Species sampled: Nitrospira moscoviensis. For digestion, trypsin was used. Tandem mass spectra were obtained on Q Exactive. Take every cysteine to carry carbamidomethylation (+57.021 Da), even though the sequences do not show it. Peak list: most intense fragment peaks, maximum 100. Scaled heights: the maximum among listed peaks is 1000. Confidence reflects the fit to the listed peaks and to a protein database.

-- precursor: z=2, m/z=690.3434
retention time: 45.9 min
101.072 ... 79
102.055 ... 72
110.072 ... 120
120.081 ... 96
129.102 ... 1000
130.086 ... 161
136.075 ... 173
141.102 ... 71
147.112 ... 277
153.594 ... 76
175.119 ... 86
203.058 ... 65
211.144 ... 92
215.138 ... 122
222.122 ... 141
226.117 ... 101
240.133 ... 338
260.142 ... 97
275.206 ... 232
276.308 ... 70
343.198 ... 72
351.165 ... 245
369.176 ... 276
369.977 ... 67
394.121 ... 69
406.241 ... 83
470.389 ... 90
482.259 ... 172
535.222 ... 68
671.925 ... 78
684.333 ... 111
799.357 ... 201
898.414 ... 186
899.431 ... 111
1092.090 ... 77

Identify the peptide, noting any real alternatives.
(pyro)-QKELVDDYMKK (prob. 0.99)

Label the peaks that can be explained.
y1	147.11
y2	275.21
y3	406.24
y5	684.33
y6	799.36
b2	240.13
b3	369.18
b4	482.26
y1-H2O	129.10
y1-NH3	130.09
b2-H2O	222.12
b3-H2O	351.17
internal MK	260.14
internal DDY	394.12
immonium Q	101.07
immonium E	102.06
immonium Y	136.08